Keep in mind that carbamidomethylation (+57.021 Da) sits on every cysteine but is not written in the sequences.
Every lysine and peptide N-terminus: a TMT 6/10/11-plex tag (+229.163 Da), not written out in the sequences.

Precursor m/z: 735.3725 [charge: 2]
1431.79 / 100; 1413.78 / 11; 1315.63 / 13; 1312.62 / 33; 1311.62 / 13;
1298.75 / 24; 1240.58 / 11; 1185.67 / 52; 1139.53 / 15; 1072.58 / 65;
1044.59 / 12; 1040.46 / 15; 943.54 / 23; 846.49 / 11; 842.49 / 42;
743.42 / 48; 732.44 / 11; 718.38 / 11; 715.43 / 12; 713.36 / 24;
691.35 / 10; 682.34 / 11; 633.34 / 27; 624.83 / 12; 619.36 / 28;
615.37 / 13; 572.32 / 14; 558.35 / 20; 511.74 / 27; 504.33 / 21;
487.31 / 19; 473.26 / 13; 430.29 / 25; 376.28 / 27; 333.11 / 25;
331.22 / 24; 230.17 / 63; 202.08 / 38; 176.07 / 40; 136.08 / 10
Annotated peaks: 1040.46 (y10), 1139.53 (y11), 331.22 (b1), 430.29 (b2), 487.31 (b3), 558.35 (b4), 615.37 (b5), 743.42 (b6), 842.49 (b7), 943.54 (b8), 1072.58 (b9), 1185.67 (b10), 1298.75 (b11), 715.43 (a6), 1044.59 (a9), 230.17 (tag ion)
Possible peptides:
#1 TVGAGQVTEIID + a calcium ion in place of two protons (+37.947 Da) (site open) (fairly high)
Source protein: Elongation factor Tu (tuf, A0A411DI46)
Precursor neutral mass: 1468.730 Da

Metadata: Material from Chryseobacterium sp. P567 was analysed. Recorded for this sample: strain: WX1; material: cells; time: 24 h; medium: doxycycline degradation medium. Proteolytic enzyme: trypsin. Note that the data were acquired on Orbitrap Exploris 480 with HCD fragmentation.